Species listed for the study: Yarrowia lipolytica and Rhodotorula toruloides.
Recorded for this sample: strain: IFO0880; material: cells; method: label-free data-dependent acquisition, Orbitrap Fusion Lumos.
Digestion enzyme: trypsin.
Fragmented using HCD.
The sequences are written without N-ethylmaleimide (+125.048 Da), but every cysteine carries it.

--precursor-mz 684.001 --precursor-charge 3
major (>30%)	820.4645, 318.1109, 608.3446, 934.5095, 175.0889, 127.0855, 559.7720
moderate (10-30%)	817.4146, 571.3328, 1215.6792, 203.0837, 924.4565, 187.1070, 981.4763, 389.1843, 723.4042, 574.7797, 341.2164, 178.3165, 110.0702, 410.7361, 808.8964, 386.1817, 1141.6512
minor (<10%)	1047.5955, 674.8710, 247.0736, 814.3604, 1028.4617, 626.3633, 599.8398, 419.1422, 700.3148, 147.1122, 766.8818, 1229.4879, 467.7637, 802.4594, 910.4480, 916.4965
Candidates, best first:
- AMDVTSDDPALNPPHTLGAK: confident
Elemental formula: C87H140N24O31S; Monoisotopic mass: 2048.9837 Da; Backbone bonds with an ion: 11 of 19; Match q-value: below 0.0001; Neutral mass: 2048.981 Da; Cleavage: one end was not made by the enzyme
Peak assignments: 110.0702 is imm(H), 147.1122 is y1+, 175.0889 is a2+, 203.0837 is b2+, 247.0736 is int. MD, 318.1109 is b3+, 410.7361 is y8++, 419.1422 is int. TSDD, 467.7637 is y9++, 599.8398 is y12-NH3++, 608.3446 is y12++, 626.3633 is y6+, 723.4042 is y7+, 766.8818 is y15++, 802.4594 is y8-H2O+, 808.8964 is y16-NH3++, 817.4146 is y16++, 820.4645 is y8+, 916.4965 is y9-H2O+, 924.4565 is y18++, 934.5095 is y9+, 981.4763 is y19-NH3++, 1047.5955 is y10+, 1215.6792 is y12+